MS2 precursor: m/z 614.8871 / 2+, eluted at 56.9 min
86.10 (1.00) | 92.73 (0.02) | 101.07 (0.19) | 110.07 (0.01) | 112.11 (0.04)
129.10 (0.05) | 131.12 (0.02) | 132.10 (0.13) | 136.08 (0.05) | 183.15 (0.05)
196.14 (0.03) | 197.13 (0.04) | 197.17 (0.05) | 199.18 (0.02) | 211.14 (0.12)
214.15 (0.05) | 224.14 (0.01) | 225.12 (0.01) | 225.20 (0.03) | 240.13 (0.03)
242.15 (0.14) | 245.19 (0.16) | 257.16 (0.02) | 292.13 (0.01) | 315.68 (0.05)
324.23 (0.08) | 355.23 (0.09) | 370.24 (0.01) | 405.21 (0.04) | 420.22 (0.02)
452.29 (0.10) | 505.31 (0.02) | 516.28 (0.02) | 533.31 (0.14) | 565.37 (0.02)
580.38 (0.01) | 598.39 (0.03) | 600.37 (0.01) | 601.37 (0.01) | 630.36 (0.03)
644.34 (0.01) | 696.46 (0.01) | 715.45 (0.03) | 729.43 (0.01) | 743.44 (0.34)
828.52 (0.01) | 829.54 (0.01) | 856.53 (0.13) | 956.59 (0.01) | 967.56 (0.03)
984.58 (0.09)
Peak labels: {"y1": 132.10, "y2": 245.19, "y6": 696.46, "b2": 257.16, "b3": 420.22, "b4": 533.31, "b5": 630.36, "b5++": 315.68, "b6": 743.44, "b7": 856.53, "b8": 984.58, "y3-H2O": 355.23, "b2-NH3": 240.13, "b4-NH3": 516.28, "b8-NH3": 967.56, "a4": 505.31, "a6": 715.45, "a8": 956.59, "int. LP-CO": 183.15, "int. LP": 211.14, "int. IQ-CO": 214.15, "int. IQ": 242.15, "int. QY": 292.13, "int. LPL": 324.23, "int. QYL": 405.21, "int. PLIQ": 452.29, "int. PLIQL": 565.37, "immonium L/I": 86.10, "immonium Q": 101.07, "immonium Y": 136.08}
Potential peptides:
1. KQYLPLIQLL	almost certain, 99%
PTMs: none
Molecular formula: C60H101N13O14
Calculated monoisotopic mass: 1227.7591 Da
Precursor error: +0.4 ppm
Bonds covered: 8 of 9
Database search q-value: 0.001
Residues the ladder does not order: K1-Q2

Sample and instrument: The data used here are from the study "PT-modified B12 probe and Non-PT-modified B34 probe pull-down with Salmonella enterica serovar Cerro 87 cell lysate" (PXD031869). Species: Salmonella enterica subsp. enterica serovar Cerro. Conditions of this sample: strain: Cerro 87; material: cell lysate pull-down; medium: LB; treatment: PT-modified DNA probe B12 pull-down. The peptides come from proteins digested with trypsin. Tandem mass spectra were obtained on Q Exactive.